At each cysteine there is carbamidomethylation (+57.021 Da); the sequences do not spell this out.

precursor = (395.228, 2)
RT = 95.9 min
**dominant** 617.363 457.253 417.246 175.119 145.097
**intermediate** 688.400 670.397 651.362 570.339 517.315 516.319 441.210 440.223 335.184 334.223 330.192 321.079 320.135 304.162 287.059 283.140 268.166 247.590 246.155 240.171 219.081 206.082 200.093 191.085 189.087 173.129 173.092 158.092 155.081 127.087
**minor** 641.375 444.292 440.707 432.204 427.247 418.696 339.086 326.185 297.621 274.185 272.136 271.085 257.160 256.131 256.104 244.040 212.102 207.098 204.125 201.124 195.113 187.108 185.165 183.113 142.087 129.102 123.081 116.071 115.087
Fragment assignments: 175.12 [y1 +R]; 304.16 [y2 +E]; 417.25 [y3 +I]; 516.32 [y4 +V]; 617.36 [y5 +T]; 688.40 [y6 +A]; 173.09 [b2 +TA]; 158.09 [y1-NH3]; 155.08 [b2-H2O]; 256.13 [b3-H2O]; 145.10 [a2]
Hits:
  TATVIER, 0.98
PTMs: none
Molecular formula: C33H60N10O12
Calculated mass: 788.4392 Da
Bonds covered: 6 of 6
From protein: Uncharacterized protein (Rv1894c, O07738)
Observed mass: 788.441 Da
Order not shown by the fragments: none

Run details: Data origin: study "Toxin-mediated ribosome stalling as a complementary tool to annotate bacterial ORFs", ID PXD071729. Biological source: Mycobacterium tuberculosis H37Rv. Cleavage enzyme: trypsin. Instrument used: Orbitrap Eclipse.